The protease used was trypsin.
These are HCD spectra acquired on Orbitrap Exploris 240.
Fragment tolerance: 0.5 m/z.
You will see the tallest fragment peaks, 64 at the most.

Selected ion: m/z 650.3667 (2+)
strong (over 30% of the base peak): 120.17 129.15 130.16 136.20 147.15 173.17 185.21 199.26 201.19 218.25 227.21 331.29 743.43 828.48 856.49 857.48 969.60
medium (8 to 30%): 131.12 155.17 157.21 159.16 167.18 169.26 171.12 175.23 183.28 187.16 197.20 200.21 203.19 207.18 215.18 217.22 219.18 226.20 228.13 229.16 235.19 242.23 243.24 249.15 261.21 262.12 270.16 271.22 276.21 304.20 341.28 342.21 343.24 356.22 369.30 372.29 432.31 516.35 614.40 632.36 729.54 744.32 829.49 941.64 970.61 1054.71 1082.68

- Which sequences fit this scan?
  ERDDINILLAK
Est. probability: 95%
Next best: -

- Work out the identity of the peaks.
  129.15 y1-H2O
147.15 y1
218.25 y2
331.29 y3
516.35 b4
743.43 b6
744.32 b6 iso1
856.49 b7
857.48 b7 iso1
969.60 b8
970.61 b8 iso1
1054.71 a9
1082.68 b9

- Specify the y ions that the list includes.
  y1, y2 and y3.

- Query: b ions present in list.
  b4, b6, b7, b8 and b9.